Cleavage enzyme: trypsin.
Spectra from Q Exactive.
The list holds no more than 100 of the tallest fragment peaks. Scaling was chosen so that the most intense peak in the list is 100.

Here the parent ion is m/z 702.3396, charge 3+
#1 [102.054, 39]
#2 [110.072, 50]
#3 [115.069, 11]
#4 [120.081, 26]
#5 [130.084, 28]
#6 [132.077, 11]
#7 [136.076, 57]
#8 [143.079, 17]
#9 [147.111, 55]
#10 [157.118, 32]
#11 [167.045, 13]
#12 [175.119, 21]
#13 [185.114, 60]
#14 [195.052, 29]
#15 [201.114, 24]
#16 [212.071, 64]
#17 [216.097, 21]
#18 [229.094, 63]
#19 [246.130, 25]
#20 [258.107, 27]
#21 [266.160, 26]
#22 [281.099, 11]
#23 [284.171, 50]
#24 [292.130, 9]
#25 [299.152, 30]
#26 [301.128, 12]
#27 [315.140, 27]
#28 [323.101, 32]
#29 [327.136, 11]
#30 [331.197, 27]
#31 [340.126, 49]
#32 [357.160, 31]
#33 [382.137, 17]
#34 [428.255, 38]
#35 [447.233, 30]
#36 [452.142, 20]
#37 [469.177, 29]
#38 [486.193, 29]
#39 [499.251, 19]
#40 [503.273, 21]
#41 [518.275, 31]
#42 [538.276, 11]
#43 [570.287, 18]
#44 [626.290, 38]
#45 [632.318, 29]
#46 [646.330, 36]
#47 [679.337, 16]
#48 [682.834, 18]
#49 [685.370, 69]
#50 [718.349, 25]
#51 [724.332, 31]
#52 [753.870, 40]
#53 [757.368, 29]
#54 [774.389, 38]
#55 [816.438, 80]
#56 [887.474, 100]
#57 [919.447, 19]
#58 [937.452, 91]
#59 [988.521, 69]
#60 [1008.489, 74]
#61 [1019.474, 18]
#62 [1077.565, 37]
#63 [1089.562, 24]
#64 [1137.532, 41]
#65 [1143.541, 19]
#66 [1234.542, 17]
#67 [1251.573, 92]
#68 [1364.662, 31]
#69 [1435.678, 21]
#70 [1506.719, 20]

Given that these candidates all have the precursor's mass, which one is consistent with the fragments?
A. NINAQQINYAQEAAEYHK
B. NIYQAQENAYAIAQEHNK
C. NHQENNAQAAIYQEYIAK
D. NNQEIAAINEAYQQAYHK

Answer: D, NNQEIAAINEAYQQAYHK.

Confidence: confident
Identified fragments: 147.111 [y1+], 284.171 [y2+], 447.233 [y3+], 518.275 [y4+], 646.330 [y5+], 774.389 [y6+], 937.452 [y7+], 1008.489 [y8+], 1137.532 [y9+], 1251.573 [y10+], 626.290 [y10++], 1364.662 [y11+], 682.834 [y11++], 1435.678 [y12+], 718.349 [y12++], 1506.719 [y13+], 753.870 [y13++], 229.094 [b2+], 486.193 [b4+], 130.084 [y1-NH3+], 266.160 [y2-H2O+], 757.368 [y6-NH3+], 1234.542 [y10-NH3+], 212.071 [b2-NH3+], 340.126 [b3-NH3+], 724.332 [b7-NH3+], 258.107 [internal QE], 292.130 [internal YQ], 301.128 [internal YH], 102.054 [E immonium], 110.072 [H immonium], 136.076 [Y immonium]